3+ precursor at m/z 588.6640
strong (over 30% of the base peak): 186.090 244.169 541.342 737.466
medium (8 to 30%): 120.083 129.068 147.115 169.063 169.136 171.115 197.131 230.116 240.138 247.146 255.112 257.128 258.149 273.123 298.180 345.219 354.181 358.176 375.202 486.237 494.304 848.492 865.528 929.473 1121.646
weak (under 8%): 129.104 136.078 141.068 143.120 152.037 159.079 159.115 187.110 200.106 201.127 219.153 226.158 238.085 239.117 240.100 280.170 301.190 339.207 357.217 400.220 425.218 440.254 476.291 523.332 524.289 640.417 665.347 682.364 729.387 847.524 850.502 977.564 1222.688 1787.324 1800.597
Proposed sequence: GQSVAVTGAQQPVPVTPK (0.99)
Mods: none | Chemical formula: C77H130N22O25 | Calculated monoisotopic mass: 1762.9577 Da | Backbone bonds with an ion: 11 of 17 | Source protein: Transcription factor E2F8 (E2F8, A0AVK6) | Taxon: Homo sapiens | Order taken from the database: G1-Q2, V4-V6, G8-Q10, P14-V15
Peaks accounted for: int. GA 129.068, y1-H2O 129.104, int. TG-H2O 141.068, int. VA-CO 143.120, y1 147.115, int. TG 159.079, int. SV-CO 159.115, b2-NH3 169.063, int. PV-CO 169.136, int. VA 171.115, b2 186.090, int. SV 187.110, int. PV 197.131, int. AQ 200.106, int. VT 201.127, y2-H2O 226.158, int. TGA 230.116, int. SVA-H2O 240.138, y2 244.169, b3-H2O 255.112, int. QQ 257.128, int. SVA 258.149, b3 273.123, int. PVT-H2O 280.170, int. PVT 298.180, y3 345.219, b4-H2O 354.181, int. SVAV 357.217, int. TGAQ 358.176, b5-H2O 425.218, int. PVPVT 494.304, y5-H2O 523.332, b6-H2O 524.289, y5 541.342, y6 640.417, b8-H2O 682.364, y7 737.466, y8-H2O 847.524, y8-NH3 848.492, y8 865.528, y11 1121.646, y12 1222.688

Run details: Sampled organism(s): Homo sapiens. The data were collected using HCD fragmentation.